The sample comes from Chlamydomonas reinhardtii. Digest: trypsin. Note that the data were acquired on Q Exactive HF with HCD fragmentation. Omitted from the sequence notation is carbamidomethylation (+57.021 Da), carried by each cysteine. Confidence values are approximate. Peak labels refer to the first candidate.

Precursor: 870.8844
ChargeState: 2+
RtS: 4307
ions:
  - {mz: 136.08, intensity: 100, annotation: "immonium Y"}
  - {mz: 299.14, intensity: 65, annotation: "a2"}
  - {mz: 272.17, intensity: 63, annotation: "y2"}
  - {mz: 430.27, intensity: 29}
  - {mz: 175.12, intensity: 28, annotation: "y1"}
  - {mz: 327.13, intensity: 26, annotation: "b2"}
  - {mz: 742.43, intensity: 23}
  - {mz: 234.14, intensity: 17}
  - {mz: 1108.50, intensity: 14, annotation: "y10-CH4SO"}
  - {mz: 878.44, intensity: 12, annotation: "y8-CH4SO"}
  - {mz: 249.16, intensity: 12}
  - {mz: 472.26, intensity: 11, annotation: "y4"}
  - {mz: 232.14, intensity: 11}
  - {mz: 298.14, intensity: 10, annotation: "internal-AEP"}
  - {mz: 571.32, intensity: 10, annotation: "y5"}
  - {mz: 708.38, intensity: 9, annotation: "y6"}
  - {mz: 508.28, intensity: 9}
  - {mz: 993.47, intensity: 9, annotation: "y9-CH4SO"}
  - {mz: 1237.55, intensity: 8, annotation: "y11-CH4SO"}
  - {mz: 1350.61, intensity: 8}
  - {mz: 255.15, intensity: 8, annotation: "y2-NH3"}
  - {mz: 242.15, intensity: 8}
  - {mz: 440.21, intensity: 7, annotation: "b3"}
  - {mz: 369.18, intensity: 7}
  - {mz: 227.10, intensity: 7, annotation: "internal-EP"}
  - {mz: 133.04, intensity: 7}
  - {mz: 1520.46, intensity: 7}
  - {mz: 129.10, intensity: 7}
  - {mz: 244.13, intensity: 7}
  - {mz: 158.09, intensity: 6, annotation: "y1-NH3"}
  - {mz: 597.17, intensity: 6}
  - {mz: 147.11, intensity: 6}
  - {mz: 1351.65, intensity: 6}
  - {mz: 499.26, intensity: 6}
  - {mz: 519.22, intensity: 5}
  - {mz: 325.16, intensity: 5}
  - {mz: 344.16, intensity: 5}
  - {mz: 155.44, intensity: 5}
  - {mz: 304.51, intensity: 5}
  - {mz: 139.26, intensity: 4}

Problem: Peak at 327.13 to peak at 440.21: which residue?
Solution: The match is leucine or isoleucine (L/I): gap 113.08, residue mass 113.08.

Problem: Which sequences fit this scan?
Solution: YYLEDDSM[Oxidation]HVAEPR
Assignment confidence: very strong, 99%

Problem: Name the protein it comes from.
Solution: RIB72 protein (CHLRE_02g091700v5, Q8LKK4), residues 123 to 136.

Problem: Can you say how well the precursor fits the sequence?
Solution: Error +4.7 ppm vs. calculated m/z 870.8803.